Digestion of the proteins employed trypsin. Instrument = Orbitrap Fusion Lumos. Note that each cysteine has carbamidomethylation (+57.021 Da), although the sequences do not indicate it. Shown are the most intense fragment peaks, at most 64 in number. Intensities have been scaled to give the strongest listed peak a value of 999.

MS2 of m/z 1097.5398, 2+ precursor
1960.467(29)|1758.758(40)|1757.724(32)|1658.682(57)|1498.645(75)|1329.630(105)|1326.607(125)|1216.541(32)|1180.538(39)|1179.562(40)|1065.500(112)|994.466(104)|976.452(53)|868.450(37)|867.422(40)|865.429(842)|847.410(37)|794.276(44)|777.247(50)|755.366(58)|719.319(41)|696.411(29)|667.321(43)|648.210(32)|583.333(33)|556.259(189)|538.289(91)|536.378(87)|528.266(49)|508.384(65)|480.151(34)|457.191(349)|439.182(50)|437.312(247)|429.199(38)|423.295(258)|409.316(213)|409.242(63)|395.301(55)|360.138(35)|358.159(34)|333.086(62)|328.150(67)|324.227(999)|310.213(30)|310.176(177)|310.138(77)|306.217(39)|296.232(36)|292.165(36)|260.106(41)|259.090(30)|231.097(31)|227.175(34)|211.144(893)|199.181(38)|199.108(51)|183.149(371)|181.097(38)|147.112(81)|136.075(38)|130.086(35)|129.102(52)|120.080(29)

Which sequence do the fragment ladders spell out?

The precursor at m/z 1097.5398 with charge 2+ has a neutral mass of 2193.065 Da.

Take water plus a proton (19.018) as the start and read the y series from the C-terminus:
y1 147.112: +128.094 = K
y2 310.176: +163.064 = Y
y3 409.242: +99.066 = V
y4 538.289: +129.047 = E
y5 667.321: +129.032 = E
y7 865.429: +198.108 = possibly P + T
y8 994.466: +129.037 = E
y9 1065.500: +71.034 = A
y10 1179.562: +114.062 = N
Last y ion to whole peptide (MH+): 1014.51 = an unread stretch

b ions in order from the N-terminus, measured from a proton (1.007):
b2 211.144: +210.137 = possibly L/I + P
b3 324.227: +113.083 = L/I
b4 437.312: +113.085 = L/I
b5 536.378: +99.066 = V
b6 696.411: +160.033 = C(+57.02)
b8 868.450: +172.039 = possibly D + G
b? 1329.630: +461.180 = an unread stretch

The complement of y 1179.562 lies 147.07 from b 868.450: F

Together the steps give [gap 210.137]LLVC[gap 172.039]FNAE[gap 198.108]EEVYK, with each open stretch written as its mass. Mass does not tell L from I, so L stands for either.

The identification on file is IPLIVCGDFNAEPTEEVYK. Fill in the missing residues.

210.137 Da is IP, whose residues add up to 210.137.
172.039 Da is GD, whose residues add up to 172.048.
198.108 Da is PT, whose residues add up to 198.100.
Calculated mass 2193.066 Da; observed 2193.065 Da.

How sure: confident
Assignments: 120.08 imm(F); 129.10 y1-H2O+; 130.09 y1-NH3+; 136.08 imm(Y); 147.11 y1+; 181.10 PT-H2O internal; 183.15 a2+; 199.11 PT internal; 199.18 LI-CO internal; 211.14 b2+; 227.18 LI internal; 231.10 TE internal; 259.09 EE internal; 260.11 VC internal; 292.17 y2-H2O+; 296.23 a3+; 306.22 b3-H2O+; 310.14 EPT-H2O internal; 310.18 y2+; 324.23 b3+; 328.15 EPT internal; 333.09 CGD internal; 358.16 EEV internal; 360.14 TEE internal; 409.24 y3+; 409.32 a4+; 423.30 PLIV internal; 437.31 b4+; 457.19 EPTE internal; 480.15 CGDF internal; 508.38 a5+; 536.38 b5+; 538.29 y4+; 556.26 PTEEV internal; 667.32 y5+; 696.41 b6+; 719.32 PTEEVY internal; 847.41 y7-H2O+; 865.43 y7+; 868.45 b8+; 976.45 y8-H2O+; 994.47 y8+; 1065.50 y9+; 1179.56 y10+; 1326.61 y11+; 1329.63 b12+; 1498.65 y13+; 1658.68 y14+